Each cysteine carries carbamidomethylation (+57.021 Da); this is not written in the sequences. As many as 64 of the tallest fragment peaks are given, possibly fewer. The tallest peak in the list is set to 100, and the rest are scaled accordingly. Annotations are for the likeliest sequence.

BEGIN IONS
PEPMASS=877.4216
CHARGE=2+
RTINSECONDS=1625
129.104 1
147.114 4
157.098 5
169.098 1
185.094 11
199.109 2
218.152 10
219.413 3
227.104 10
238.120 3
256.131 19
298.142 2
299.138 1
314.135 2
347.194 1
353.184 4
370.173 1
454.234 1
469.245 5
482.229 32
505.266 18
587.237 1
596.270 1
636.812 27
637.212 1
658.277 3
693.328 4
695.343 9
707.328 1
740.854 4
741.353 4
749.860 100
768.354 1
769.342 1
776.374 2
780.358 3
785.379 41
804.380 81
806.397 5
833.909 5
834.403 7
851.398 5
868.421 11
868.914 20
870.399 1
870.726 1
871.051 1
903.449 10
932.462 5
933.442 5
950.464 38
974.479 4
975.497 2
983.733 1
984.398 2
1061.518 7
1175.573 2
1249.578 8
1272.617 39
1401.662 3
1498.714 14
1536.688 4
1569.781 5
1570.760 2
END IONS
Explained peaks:
mz,ion
129.104,y1-H2O
147.114,y1
157.098,a2
169.098,PA internal
185.094,b2
199.109,PE-CO internal
218.152,y2
227.104,PE internal
238.120,b3-H2O
256.131,b3
298.142,APE internal
299.138,PNS internal
347.194,y3
353.184,b4
370.173,PNSA internal
454.234,a5
469.245,PNSAV internal
482.229,b5
505.266,y5
587.237,PSDGTE internal
596.270,PEPNSA internal
636.812,y13^2
693.328,b7
707.328,y7
740.854,y15-H2O^2
741.353,y15-NH3^2
749.860,y15^2
776.374,y16-H2O^2
780.358,b8
785.379,y16^2
804.380,y8
833.909,y17^2
851.398,b9
868.421,precursor-H2O^2
868.914,precursor-NH3^2
903.449,y9
932.462,b10-H2O
933.442,b10-NH3
950.464,b10
974.479,y10
1061.518,y11
1175.573,y12
1249.578,b13
1272.617,y13
1401.662,y14
1498.714,y15
1536.688,b16
Candidates, best first:
- SPAPEPNSAVPSDGTEAK	99%
Chemical formula: C73H116N20O30
Monoisotopic mass: 1752.8166 Da
Mass error: +6.9 ppm
Intensity explained: 92%
Bond coverage: 15 of 17
Protein: B-cell CLL/lymphoma 7 protein family member A (BCL7A, Q4VC05)
Neutral mass: 1752.829 Da
Order taken from the database: S12-D13, G14-T15

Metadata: The sample was obtained from Homo sapiens. Fragmentation: HCD.